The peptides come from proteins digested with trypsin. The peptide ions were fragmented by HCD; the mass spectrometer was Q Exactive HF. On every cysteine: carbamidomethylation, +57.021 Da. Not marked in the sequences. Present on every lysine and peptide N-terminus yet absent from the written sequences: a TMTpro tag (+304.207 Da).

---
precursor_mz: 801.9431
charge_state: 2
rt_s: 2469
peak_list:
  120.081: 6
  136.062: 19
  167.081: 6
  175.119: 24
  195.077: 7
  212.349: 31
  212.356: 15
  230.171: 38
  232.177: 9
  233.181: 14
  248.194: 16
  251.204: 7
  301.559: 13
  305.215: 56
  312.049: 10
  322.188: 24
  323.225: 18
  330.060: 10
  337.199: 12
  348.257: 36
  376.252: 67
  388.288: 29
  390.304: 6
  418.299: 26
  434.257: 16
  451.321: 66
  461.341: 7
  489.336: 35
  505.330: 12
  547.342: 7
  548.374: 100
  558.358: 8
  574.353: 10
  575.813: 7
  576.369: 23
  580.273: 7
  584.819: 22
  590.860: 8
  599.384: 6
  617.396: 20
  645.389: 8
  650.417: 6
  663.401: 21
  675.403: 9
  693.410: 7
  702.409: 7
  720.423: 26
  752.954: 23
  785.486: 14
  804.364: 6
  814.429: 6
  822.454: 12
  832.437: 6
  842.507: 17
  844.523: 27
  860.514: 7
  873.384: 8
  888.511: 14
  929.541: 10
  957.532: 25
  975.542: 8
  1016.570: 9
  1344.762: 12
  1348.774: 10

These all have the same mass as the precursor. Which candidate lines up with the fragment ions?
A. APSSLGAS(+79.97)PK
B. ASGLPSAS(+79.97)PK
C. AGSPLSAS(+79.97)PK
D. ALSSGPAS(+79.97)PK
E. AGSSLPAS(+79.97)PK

D fits best.

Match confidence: very high, 99%
Assignments: 451.321 -> y1 +K | 548.374 -> y2 +P | 376.252 -> b1 +A | 489.336 -> b2 +L | 576.369 -> b3 +S | 663.401 -> b4 +S | 720.423 -> b5 +G | 888.511 -> b7 +PA | 617.396 -> y3-H3PO4 | 785.486 -> y5-H3PO4 | 842.507 -> y6-H3PO4 | 929.541 -> y7-H3PO4 | 1016.570 -> y8-H3PO4 | 558.358 -> b3-H2O | 645.389 -> b4-H2O | 702.409 -> b5-H2O | 957.532 -> b8-H3PO4 | 348.257 -> a1 | 461.341 -> a2 | 860.514 -> a7 | 752.954 -> p-H3PO4 2+ | 305.215 -> tag ion